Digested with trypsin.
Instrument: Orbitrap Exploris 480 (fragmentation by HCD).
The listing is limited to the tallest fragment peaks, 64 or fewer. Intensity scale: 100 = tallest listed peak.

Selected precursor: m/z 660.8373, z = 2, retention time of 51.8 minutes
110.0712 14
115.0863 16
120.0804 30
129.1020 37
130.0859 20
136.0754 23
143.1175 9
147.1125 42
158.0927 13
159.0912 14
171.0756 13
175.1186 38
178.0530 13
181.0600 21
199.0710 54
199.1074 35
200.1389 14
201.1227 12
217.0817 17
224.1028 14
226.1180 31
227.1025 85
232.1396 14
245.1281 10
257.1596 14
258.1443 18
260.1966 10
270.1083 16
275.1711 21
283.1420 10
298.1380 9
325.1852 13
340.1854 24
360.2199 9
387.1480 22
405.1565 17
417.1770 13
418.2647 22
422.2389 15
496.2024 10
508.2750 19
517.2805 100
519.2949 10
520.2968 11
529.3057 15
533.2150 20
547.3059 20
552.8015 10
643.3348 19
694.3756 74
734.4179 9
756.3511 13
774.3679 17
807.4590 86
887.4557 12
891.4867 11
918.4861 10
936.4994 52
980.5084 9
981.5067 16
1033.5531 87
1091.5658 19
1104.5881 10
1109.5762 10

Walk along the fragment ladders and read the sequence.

Precursor (2+) at m/z 660.8373: neutral mass 1319.660 Da.

Series: y; read from: C-terminus; start: water plus a proton (19.018):
y1 147.1125: +128.0947 = K
y2 260.1966: +113.0841 = L/I
y4 418.2647: +158.0681 = tentatively A + S, or G + T, order unknown
y5 547.3059: +129.0412 = E
y6 694.3756: +147.0697 = F
y7 807.4590: +113.0834 = L/I
y8 936.4994: +129.0404 = E
y9 1033.5531: +97.0537 = P
y10 1104.5881: +71.0350 = A
From the final y ion to the full peptide (MH+): 216.08 = tentatively D + T, or E + S, order unknown

Beginning at a proton (1.007), read the b ions from the N-terminus:
b2 217.0817: +216.0744 = tentatively D + T, or E + S, order unknown
b 774.3679: +557.2862 = an unresolved gap

What the steps support is [216.0744 Da]APELFE[158.0681 Da]LK; they leave the rest open. L stands for leucine or isoleucine, which have the same mass.

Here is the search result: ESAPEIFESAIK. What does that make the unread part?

216.0744: ES, 216.075 by calculation
158.0681: SA, 158.069 by calculation
Calculated mass 1319.661 Da; observed 1319.660 Da.

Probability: 0.99
Labelled peaks:
147.1125 y1
260.1966 y2
418.2647 y4
547.3059 y5
694.3756 y6
807.4590 y7
936.4994 y8
1033.5531 y9
517.2805 y9++
1104.5881 y10
552.8015 y10++
217.0817 b2
774.3679 b7
129.1020 y1-H2O
130.0859 y1-NH3
918.4861 y8-H2O
508.2750 y9-H2O++
199.0710 b2-H2O
270.1083 b3-H2O
496.2024 b5-H2O
756.3511 b7-H2O
199.1074 internal PE-CO
227.1025 internal PE
298.1380 internal APE
340.1854 internal PEI
120.0804 Imm-F